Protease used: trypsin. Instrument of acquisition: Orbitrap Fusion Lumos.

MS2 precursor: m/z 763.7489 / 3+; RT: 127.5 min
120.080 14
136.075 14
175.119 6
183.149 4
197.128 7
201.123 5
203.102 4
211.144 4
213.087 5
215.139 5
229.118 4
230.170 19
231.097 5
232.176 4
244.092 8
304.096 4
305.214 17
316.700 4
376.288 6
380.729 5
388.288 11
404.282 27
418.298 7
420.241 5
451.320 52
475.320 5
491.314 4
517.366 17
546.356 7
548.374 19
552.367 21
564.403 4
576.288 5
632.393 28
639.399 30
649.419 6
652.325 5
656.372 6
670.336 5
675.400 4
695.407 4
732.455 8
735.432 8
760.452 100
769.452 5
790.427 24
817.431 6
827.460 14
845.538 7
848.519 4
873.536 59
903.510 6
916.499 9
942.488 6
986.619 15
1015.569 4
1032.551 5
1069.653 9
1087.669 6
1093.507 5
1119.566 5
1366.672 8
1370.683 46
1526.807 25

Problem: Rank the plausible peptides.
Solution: (+304.21)-VIN(+0.98)QILTEMDGMSTK(+304.21)
Certainty: 0.99

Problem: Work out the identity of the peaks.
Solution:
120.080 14 n/a
136.075 14 n/a
175.119 6 n/a
183.149 4 n/a
197.128 7 LT-H2O internal
201.123 5 IN(+0.98)-CO internal
203.102 4 TE-CO internal
211.144 4 n/a
213.087 5 TE-H2O internal
215.139 5 LT internal
229.118 4 IN(+0.98) internal
230.170 19 n/a
231.097 5 TE internal
232.176 4 n/a
244.092 8 N(+0.98)Q internal
304.096 4 MDG internal
305.214 17 intact tag
316.700 4 n/a
376.288 6 a1
380.729 5 n/a
388.288 11 n/a
404.282 27 b1
418.298 7 n/a
420.241 5 n/a
451.320 52 y1
475.320 5 n/a
491.314 4 n/a
517.366 17 b2
546.356 7 n/a
548.374 19 n/a
552.367 21 y2
564.403 4 n/a
576.288 5 n/a
632.393 28 b3
639.399 30 y3
649.419 6 n/a
652.325 5 n/a
656.372 6 n/a
670.336 5 n/a
675.400 4 n/a
695.407 4 n/a
732.455 8 a4
735.432 8 n/a
760.452 100 b4
769.452 5 n/a
790.427 24 n/a
817.431 6 n/a
827.460 14 y5
845.538 7 a5
848.519 4 n/a
873.536 59 b5
903.510 6 n/a
916.499 9 n/a
942.488 6 y6
986.619 15 b6
1015.569 4 n/a
1032.551 5 n/a
1069.653 9 b7-H2O
1087.669 6 b7
1093.507 5 n/a
1119.566 5 n/a
1366.672 8 n/a
1370.683 46 n/a
1526.807 25 n/a

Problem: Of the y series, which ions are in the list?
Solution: y1, y2, y3, y5 and y6.

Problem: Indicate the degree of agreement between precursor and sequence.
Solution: The expected m/z is 763.7490, making the error -0.2 ppm.

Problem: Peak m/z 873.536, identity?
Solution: m/z 873.536 represents b5, namely the first 5 residues (VINQI), charge 1+.

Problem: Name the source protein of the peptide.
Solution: Transitional endoplasmic reticulum ATPase (Vcp, Q01853), residues 600 to 614.